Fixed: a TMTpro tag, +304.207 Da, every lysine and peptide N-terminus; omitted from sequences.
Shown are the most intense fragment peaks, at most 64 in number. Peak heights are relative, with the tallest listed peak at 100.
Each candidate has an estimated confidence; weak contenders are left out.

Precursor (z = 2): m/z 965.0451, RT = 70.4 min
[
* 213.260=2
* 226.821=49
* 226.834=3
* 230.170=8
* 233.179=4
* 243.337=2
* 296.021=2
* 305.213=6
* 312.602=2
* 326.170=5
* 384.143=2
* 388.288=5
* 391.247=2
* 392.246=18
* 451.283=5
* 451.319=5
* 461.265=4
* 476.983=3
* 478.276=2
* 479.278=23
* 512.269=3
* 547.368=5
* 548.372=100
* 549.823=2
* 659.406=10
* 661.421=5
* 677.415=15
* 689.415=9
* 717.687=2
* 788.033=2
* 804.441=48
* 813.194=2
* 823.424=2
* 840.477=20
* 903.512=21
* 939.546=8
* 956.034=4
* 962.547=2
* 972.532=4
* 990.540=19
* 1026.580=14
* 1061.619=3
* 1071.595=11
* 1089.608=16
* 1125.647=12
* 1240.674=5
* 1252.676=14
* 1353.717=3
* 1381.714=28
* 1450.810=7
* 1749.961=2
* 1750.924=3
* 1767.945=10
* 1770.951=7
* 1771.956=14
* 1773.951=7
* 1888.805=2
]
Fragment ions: 305.21 -> cleaved tag, 326.17 -> internal-PLD, 392.25 -> b1, 451.28 -> a2, 451.32 -> y1, 461.27 -> b2-H2O, 479.28 -> b2, 512.27 -> internal-PLDVS, 548.37 -> y2, 659.41 -> y3-H2O, 661.42 -> a4, 677.42 -> y3, 689.42 -> b4, 804.44 -> b5, 840.48 -> y4, 903.51 -> b6, 939.55 -> y5, 956.03 -> precursor-H2O^2, 962.55 -> a7, 972.53 -> b7-H2O, 990.54 -> b7, 1026.58 -> y6, 1061.62 -> a8, 1071.60 -> b8-H2O, 1089.61 -> b8, 1125.65 -> y7, 1240.67 -> y8, 1252.68 -> b9, 1353.72 -> a10, 1381.71 -> b10, 1450.81 -> y10
Rank 1: SSPLDVSVYEPK
Probability: 0.99
Lower-ranked matches: n/a
Mass error: +0.2 ppm; Explained intensity: 75%; Bond coverage: 10 of 11; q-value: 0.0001; Neutral mass: 1928.076 Da

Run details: The peptides come from proteins digested with trypsin. The instrument was Orbitrap Fusion Lumos.